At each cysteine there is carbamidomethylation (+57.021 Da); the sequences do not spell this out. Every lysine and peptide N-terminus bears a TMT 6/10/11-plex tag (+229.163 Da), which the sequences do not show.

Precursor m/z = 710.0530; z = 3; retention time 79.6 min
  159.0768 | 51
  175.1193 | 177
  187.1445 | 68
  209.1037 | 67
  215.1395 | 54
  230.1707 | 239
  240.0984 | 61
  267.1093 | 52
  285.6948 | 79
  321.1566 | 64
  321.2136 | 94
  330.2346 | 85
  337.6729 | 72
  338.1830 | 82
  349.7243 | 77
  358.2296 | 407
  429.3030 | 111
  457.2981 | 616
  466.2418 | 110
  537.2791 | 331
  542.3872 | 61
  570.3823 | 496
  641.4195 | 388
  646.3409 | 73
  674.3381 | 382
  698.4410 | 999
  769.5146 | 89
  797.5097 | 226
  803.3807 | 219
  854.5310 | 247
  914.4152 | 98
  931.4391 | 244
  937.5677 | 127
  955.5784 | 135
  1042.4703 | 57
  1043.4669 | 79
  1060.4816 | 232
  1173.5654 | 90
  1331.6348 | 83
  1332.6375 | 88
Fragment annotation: y1 +R 175.12; y2 +Y 338.18; y3 +Q 466.24; y4 +A 537.28; y5 +H 674.34; y5^2 337.67; y6 +E 803.38; y7 +Q 931.44; y8 +E 1060.48; y9 +L 1173.57; y11 +GT 1331.63; b1 +Q 358.23; b2 +V 457.30; b3 +I 570.38; b4 +A 641.42; b5 +G 698.44; b6 +V 797.51; b7 +G 854.53; b8 +T 955.58; y2-NH3 321.16; y7-NH3 914.42; y8-H2O 1042.47; b8-H2O 937.57; a1 330.23; a2 429.30; a3 542.39; a6 769.51; internal GT 159.08; internal TL-CO 187.14; internal HA 209.10; internal TL 215.14; internal EH 267.11; cleaved tag 230.17; y11 13C 1332.64
Leading candidate: QVIAGVGTLEQEHAQYR
Est. probability: 99%
Modified residues: only the fixed ones | Mass error: +4.5 ppm | Intensity explained: 94% | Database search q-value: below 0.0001 | Source protein: Ras GTPase-activating protein 3 (Rasa3, Q60790) | Measured neutral mass: 2127.137 Da

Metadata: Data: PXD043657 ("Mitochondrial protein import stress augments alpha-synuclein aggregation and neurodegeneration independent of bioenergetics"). organism=Mus musculus. Sample conditions: material: spinal cord, Triton X-100 insoluble fraction; extract: 0.5% Triton X-100 insoluble fraction. Proteins were cut into peptides with trypsin. What were the spectra measured on? Orbitrap Fusion Lumos.